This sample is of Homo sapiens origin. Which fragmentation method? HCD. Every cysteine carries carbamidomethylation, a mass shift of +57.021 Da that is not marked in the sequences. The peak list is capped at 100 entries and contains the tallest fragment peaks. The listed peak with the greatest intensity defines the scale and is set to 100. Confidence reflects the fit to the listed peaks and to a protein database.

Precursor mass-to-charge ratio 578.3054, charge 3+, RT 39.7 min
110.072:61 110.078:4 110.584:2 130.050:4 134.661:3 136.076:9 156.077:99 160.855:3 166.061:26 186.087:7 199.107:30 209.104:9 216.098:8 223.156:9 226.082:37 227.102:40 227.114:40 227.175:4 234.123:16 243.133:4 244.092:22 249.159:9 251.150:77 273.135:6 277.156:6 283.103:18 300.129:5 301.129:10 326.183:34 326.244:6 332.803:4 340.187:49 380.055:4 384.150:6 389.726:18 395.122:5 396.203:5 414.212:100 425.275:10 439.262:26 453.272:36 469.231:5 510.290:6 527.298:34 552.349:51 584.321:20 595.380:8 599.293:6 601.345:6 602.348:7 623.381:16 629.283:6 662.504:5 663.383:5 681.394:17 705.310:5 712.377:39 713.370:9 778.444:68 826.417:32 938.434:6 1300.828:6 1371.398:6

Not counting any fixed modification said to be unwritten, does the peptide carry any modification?
No modifications to list.

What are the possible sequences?
1. IHYIGQNEPELLVAH	0.99

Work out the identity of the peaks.
110.072: Imm-H
136.076: Imm-Y
156.077: y1
186.087: int(GQ)
199.107: int(EP-CO)
209.104: y2-H2O
216.098: int(NE-CO)
223.156: a2
226.082: int(NE-H2O)
227.102: int(EP)
227.114: y2
227.175: int(LL)
243.133: int(EL)
244.092: int(NE)
249.159: int(YI-CO)
251.150: b2
273.135: int(HY-CO)
277.156: int(YI)
300.129: int(GQN)
301.129: int(HY)
326.183: y3
326.244: int(LLV)
340.187: int(PEL)
389.726: y7^2
396.203: b3-H2O
414.212: b3
439.262: y4
453.272: int(PELL)
469.231: b8-H2O^2
527.298: b4
552.349: y5
584.321: b5
663.383: y6-H2O
681.394: y6
712.377: b6
778.444: y7
826.417: b7
938.434: b8-NH3

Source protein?
Heme oxygenase 2 (HMOX2, P30519), residues 138 to 152.

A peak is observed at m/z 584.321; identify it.
m/z 584.321 corresponds to b5, i.e. the first 5 residues (IHYIG), charge 1+.

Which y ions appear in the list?
y1, y2, y3, y4, y5, y6 and y7.